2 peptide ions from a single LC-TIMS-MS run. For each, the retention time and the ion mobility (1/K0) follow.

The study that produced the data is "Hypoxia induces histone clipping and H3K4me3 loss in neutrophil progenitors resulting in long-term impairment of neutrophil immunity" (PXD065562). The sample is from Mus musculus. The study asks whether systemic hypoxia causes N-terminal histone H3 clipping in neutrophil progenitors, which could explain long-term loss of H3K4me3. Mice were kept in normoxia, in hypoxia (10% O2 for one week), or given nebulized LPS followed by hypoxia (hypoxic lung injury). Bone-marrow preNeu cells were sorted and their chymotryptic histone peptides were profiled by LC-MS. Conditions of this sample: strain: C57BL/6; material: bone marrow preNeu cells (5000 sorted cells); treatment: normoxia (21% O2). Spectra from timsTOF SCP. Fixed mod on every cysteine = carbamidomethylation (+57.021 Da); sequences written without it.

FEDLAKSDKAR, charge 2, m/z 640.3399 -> 1/K0 0.995, RT 13.0 min
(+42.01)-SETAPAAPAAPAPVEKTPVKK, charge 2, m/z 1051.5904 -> 1/K0 1.273, RT 15.1 min